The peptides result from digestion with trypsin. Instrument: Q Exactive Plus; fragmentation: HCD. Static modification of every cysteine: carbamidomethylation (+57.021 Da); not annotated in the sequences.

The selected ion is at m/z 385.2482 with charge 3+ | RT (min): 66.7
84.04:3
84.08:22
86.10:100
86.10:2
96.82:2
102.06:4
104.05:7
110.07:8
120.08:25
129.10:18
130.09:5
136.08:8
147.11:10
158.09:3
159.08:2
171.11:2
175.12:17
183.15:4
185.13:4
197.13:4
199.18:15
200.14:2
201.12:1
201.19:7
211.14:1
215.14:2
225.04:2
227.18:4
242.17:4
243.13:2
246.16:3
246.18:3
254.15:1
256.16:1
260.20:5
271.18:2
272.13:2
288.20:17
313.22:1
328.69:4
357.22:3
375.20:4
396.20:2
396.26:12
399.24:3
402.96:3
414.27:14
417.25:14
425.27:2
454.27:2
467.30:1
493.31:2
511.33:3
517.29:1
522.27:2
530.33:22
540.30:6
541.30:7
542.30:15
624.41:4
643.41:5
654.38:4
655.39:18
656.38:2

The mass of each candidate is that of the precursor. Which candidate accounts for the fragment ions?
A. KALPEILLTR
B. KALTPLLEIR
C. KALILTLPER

The answer is B. How many b and y ions does each candidate match? 3 for A, 10 for B and 3 for C.

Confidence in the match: 0.99
Labelled peaks: 86.10 (imm(L/I)) | 84.08 (imm(K-NH3)) | 530.33 (y4+) | 175.12 (y1+) | 288.20 (y2+) | 199.18 (int(LL-CO)) | 417.25 (y3+) | 414.27 (b4+) | 396.26 (b4-H2O+) | 643.41 (y5+) | 624.41 (b6+) | 197.13 (int(LT-H2O)) | 102.06 (imm(E)) | 185.13 (int(AL)) | 227.18 (int(LL)) | 183.15 (int(PL-CO)) | 158.09 (y1-NH3+) | 399.24 (y3-H2O+) | 84.04 (imm(E-H2O)) | 215.14 (int(LT)) | 493.31 (b5-H2O+) | 271.18 (y2-NH3+) | 243.13 (int(LE)) | 200.14 (b2+) | 256.16 (b5++) | 313.22 (b3+) | 211.14 (int(PL))